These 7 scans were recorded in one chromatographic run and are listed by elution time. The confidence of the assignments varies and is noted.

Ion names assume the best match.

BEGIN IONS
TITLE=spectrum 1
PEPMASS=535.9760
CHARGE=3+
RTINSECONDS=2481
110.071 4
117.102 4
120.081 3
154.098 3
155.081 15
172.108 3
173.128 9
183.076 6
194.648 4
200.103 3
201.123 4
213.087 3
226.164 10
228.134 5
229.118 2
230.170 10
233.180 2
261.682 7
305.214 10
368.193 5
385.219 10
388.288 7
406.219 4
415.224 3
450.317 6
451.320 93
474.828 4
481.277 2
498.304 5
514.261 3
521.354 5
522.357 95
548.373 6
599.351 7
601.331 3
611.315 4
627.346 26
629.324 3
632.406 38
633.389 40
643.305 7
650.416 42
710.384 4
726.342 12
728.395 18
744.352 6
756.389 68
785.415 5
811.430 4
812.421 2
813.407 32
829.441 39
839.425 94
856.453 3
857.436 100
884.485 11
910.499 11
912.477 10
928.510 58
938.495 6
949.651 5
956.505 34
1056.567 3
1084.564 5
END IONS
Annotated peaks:
- 451.320: y1 +K[TMTpro]
- 226.164: y1^2
- 522.357: y2 +A
- 261.682: y2^2
- 650.416: y3 +Q
- 229.118: b2 +LD
- 385.219: b3 +R
- 498.304: b4 +L
- 627.346: b5 +E
- 756.389: b6 +E
- 857.436: b7 +T
- 956.505: b8 +V
- 1084.564: b9 +Q
- 632.406: y3-H2O
- 633.389: y3-NH3
- 368.193: b3-NH3
- 481.277: b4-NH3
- 839.425: b7-H2O
- 938.495: b8-H2O
- 201.123: a2
- 599.351: a5
- 728.395: a6
- 829.441: a7
- 928.510: a8
- 1056.567: a9
- 172.108: int QA-CO
- 200.103: int QA
- 228.134: int VQ
- 514.261: int DRLE
- 305.214: intact tag
Putative peptide: LDRLEETVQAK[TMTpro]
Confidence: 99%
Calculated mass: 1604.9058 Da | Mass error: +0.2 ppm | Intensity explained: 79% | Measured neutral mass: 1604.906 Da | Residues the ladder does not order: L1-D2

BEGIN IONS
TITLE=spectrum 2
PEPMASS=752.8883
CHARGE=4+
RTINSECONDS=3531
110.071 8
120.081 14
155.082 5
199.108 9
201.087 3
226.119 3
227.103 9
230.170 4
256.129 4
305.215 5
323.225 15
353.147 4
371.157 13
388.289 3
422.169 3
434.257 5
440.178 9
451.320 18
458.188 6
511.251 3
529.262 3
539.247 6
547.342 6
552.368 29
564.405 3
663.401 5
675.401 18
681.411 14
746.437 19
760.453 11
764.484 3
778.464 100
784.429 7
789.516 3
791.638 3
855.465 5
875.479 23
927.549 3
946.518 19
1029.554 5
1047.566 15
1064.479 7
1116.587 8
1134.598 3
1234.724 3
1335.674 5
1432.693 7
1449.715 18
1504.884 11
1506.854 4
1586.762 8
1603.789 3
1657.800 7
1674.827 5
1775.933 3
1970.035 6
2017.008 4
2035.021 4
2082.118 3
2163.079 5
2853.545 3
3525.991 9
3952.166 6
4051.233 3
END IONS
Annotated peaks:
- 451.320: y1 +K[TMTpro]
- 552.368: y2 +T
- 681.411: y3 +E
- 778.464: y4 +P
- 434.257: b1 +[TMTpro]-E
- 547.342: b2 +L
- 675.401: b3 +Q
- 746.437: b4 +A
- 875.479: b5 +E
- 946.518: b6 +A
- 1047.566: b7 +T
- 1134.598: b8 +S
- 1335.674: b10 +SN
- 1449.715: b11 +N
- 1603.789: b13 +PG
- 1674.827: b14 +A
- 663.401: y3-H2O
- 760.453: y4-H2O
- 1029.554: b7-H2O
- 1116.587: b8-H2O
- 1432.693: b11-NH3
- 1586.762: b13-NH3
- 1657.800: b14-NH3
- 155.082: int PG
- 199.108: int PE-CO
- 201.087: int AE
- 226.119: int PGA
- 227.103: int PE
- 256.129: int PGT
- 371.157: int PGTN[Deamidated]
- 458.188: int PGTN[Deamidated]S
- 305.215: intact tag
Putative peptide: [TMTpro]-ELQAEATSSNNPGAPGTN[Deamidated]SVPETK[TMTpro]
Confidence: 90%
Calculated mass: 3007.5231 Da | Mass error: +0.3 ppm | Intensity explained: 71% | Measured neutral mass: 3007.524 Da | Residues the ladder does not order: S9-N10, P12-G13, P15-V20

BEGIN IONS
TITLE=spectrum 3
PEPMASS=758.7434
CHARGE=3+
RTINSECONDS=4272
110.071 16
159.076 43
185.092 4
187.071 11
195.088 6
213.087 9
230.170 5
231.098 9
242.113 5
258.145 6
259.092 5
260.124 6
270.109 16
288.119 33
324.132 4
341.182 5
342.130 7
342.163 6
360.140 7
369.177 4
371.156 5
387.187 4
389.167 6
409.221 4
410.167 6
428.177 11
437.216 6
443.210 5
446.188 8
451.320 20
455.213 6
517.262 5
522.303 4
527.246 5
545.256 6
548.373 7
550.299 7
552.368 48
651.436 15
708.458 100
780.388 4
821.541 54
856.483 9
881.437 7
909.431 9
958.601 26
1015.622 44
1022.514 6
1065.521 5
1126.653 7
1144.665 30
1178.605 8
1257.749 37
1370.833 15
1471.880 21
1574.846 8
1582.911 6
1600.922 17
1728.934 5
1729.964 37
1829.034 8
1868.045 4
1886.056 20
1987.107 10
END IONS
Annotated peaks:
- 451.320: y1 +K[TMTpro]
- 552.368: y2 +T
- 651.436: y3 +V
- 708.458: y4 +G
- 821.541: y5 +L
- 958.601: y6 +H
- 1015.622: y7 +G
- 1144.665: y8 +E
- 1257.749: y9 +L
- 1370.833: y10 +I
- 1471.880: y11 +T
- 1600.922: y12 +E
- 1729.964: y13 +E
- 1829.034: y14 +V
- 1886.056: y15 +G
- 1987.107: y16 +T
- 159.076: b2 +TG
- 288.119: b3 +E
- 389.167: b4 +T
- 446.188: b5 +G
- 545.256: b6 +V
- 1126.653: y8-H2O
- 1582.911: y12-H2O
- 856.483: y13-H2O^2
- 1868.045: y15-H2O
- 270.109: b3-H2O
- 371.156: b4-H2O
- 428.177: b5-H2O
- 527.246: b6-H2O
- 260.124: a3
- 517.262: a6
- 187.071: int GE
- 195.088: int GH
- 213.087: int ET-H2O
- 231.098: int ET
- 258.145: int TGV
- 259.092: int EE
- 324.132: int EGH
- 342.130: int EET-H2O
- 360.140: int EET
- 387.187: int ETGV
- 437.216: int LEGH
- 110.071: immonium H
Putative peptide: TGETGVEETILEGHLGVTK[TMTpro]
Confidence: 99%
Calculated mass: 2273.2075 Da | Mass error: +0.4 ppm | Intensity explained: 86% | Measured neutral mass: 2273.208 Da | Residues the ladder does not order: T1-G2

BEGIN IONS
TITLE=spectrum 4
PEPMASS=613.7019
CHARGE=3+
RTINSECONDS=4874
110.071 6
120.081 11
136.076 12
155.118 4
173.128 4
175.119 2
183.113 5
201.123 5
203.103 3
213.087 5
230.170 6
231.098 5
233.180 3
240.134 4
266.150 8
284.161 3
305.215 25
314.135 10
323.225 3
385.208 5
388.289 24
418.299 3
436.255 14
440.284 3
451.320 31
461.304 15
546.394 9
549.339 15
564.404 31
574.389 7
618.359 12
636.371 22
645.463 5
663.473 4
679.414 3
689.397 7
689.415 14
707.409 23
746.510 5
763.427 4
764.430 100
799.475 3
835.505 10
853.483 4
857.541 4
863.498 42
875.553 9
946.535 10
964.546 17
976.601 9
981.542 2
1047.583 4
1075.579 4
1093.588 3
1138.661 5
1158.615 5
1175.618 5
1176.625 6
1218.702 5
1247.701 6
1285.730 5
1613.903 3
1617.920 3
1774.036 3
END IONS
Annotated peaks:
- 451.320: y1 +K[TMTpro]
- 564.404: y2 +L
- 663.473: y3 +V
- 746.510: y4 +T[Dehydrated]
- 875.553: y5 +E
- 976.601: y6 +T
- 436.255: b1 +[TMTpro]-M
- 549.339: b2 +L
- 636.371: b3 +S
- 707.409: b4 +A
- 764.430: b5 +G
- 863.498: b6 +V
- 964.546: b7 +T
- 1093.588: b8 +E
- 1176.625: b9 +T[Dehydrated]
- 546.394: y2-H2O
- 645.463: y3-H2O
- 857.541: y5-H2O
- 618.359: b3-H2O
- 689.397: b4-H2O
- 946.535: b7-H2O
- 1075.579: b8-H2O
- 1158.615: b9-H2O
- 679.414: a4
- 835.505: a6
- 155.118: int T[Dehydrated]V-CO
- 173.128: int LS-CO
- 183.113: int T[Dehydrated]V
- 201.123: int LS
- 203.103: int TE-CO
- 213.087: int ET[Dehydrated]
- 231.098: int TE
- 314.135: int TET[Dehydrated]
- 305.215: intact tag
Putative peptide: [TMTpro]-MLSAGVTET[Dehydrated]VLK[TMTpro]
Confidence: 90%
Calculated mass: 1838.0833 Da | Mass error: +0.3 ppm | Intensity explained: 72% | Measured neutral mass: 1838.084 Da | Residues the ladder does not order: none

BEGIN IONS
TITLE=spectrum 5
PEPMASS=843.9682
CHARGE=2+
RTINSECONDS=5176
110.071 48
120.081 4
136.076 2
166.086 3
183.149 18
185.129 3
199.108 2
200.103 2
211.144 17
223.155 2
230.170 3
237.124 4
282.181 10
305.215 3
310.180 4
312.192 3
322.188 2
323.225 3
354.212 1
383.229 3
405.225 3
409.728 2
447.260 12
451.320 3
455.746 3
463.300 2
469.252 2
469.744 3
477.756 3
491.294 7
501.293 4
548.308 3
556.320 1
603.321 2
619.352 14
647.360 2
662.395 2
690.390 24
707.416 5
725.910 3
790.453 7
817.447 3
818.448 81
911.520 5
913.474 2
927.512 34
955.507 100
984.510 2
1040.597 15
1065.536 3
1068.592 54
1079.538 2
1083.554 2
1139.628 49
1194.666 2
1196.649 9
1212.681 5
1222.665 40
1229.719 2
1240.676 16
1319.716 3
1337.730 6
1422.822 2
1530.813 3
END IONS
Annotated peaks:
- 166.086: y1 +F
- 237.124: y2 +A
- 447.260: y4 +PL
- 548.308: y5 +T
- 1196.649: y11
- 491.294: b1 +[TMTpro]-W
- 619.352: b2 +Q
- 690.390: b3 +A
- 818.448: b4 +Q
- 955.507: b5 +H
- 1068.592: b6 +L
- 1139.628: b7 +A
- 1240.676: b8 +T
- 1337.730: b9 +P
- 725.910: b10^2 +L
- 1222.665: b8-H2O
- 1319.716: b9-H2O
- 463.300: a1
- 662.395: a3
- 790.453: a4
- 927.512: a5
- 1040.597: a6
- 1212.681: a8
- 183.149: int PL-CO
- 185.129: int LA
- 199.108: int TP
- 200.103: int QA
- 211.144: int PL
- 282.181: int PLA
- 312.192: int TPL
- 322.188: int HLA
- 383.229: int LATP
- 110.071: immonium H
- 120.081: immonium F
- 305.215: intact tag
Putative peptide: [TMTpro]-WQAQHLATPLAF
Confidence: 99%
Calculated mass: 1685.9214 Da | Mass error: +0.3 ppm | Intensity explained: 89% | Measured neutral mass: 1685.922 Da | Residues the ladder does not order: none

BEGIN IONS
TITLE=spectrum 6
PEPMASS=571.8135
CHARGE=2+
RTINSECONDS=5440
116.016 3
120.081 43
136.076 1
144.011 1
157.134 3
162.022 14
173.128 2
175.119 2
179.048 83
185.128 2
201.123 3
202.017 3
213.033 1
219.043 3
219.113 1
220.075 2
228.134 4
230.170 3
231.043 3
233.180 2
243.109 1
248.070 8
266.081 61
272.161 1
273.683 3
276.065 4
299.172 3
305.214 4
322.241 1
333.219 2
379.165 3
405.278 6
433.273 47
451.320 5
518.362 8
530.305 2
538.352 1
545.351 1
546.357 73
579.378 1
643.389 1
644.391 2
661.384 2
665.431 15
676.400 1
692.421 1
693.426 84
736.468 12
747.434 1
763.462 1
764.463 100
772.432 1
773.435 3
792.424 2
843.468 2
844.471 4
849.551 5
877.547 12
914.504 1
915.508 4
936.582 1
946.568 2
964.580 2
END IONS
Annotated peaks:
- 179.048: y1 +C[Carbamidomethyl]
- 266.081: y2 +S
- 379.165: y3 +L
- 433.273: b1 +[TMTpro]-Q
- 546.357: b2 +L
- 693.426: b3 +F
- 764.463: b4 +A
- 877.547: b5 +L
- 964.580: b6 +S
- 248.070: y2-H2O
- 676.400: b3-NH3
- 747.434: b4-NH3
- 946.568: b6-H2O
- 405.278: a1
- 518.362: a2
- 665.431: a3
- 736.468: a4
- 849.551: a5
- 936.582: a6
- 157.134: int AL-CO
- 173.128: int LS-CO
- 185.128: int AL
- 201.123: int LS
- 219.113: int FA
- 272.161: int ALS
- 120.081: immonium F
- 305.214: intact tag
Putative peptide: [TMTpro]-QLFALSC[Carbamidomethyl]
Confidence: 99%
Calculated mass: 1141.6126 Da | Mass error: -0.2 ppm | Intensity explained: 87% | Measured neutral mass: 1141.612 Da | Residues the ladder does not order: none

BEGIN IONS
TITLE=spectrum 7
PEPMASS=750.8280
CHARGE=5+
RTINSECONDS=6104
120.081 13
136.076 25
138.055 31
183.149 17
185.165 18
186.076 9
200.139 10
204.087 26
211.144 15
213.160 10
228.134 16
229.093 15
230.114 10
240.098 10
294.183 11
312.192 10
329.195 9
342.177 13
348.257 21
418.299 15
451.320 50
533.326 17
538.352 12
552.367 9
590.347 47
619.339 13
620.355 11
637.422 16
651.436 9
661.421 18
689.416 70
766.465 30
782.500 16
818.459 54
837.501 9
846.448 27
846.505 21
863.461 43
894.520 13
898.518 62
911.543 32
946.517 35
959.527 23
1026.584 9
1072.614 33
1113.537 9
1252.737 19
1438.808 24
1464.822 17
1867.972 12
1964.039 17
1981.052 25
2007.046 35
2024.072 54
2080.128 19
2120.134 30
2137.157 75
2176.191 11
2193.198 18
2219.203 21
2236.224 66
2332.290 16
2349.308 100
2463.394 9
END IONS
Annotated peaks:
- 329.195: y3 +PGR
- 782.500: y7
- 911.543: y8 +E
- 1252.737: y11 +LID
- 1464.822: y13 +PD
- 2024.072: y18
- 2137.157: y19 +I
- 2236.224: y20 +V
- 2349.308: y21 +L
- 418.299: b1 +[TMTpro]-I
- 533.326: b2 +D
- 590.347: b3 +G
- 689.416: b4 +V
- 818.459: b5 +E
- 946.517: b6 +Q
- 894.520: y8-NH3
- 2007.046: y18-NH3
- 2120.134: y19-NH3
- 2219.203: y20-NH3
- 2332.290: y21-NH3
- 661.421: a4
- 185.165: int LV-CO
- 200.139: int LN-CO
- 213.160: int LV
- 228.134: int LN
- 229.093: int NN
- 342.177: int LNN
Putative peptide: [TMTpro]-IDGVEQLNNILVIGMTNRPDLIDEALLRPGR picked at isotope +1
Confidence: 80%
Alternatives: [TMTpro]-IDGVEQLN[Deamidated]NILVIGMTNRPDLIDEALLRPGR, probability 5%; [TMTpro]-IDGVEQLNN[Deamidated]ILVIGMTNRPDLIDEALLRPGR, probability 5%
Deamidation and a 13C precursor both add about 1 Da.
Measured neutral mass: 3749.104 Da (M+1 peak)

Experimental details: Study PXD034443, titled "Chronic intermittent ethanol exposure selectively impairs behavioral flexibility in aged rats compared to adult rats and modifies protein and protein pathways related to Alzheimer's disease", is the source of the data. In terms of species, the sample is from Rattus norvegicus. Sample details: material: hippocampus; time: young adult (8 weeks old at start); tmt mix: ethanol gavage and water gavage rats; fraction: 12. Digestion protease: trypsin. These spectra were measured on Q Exactive HF.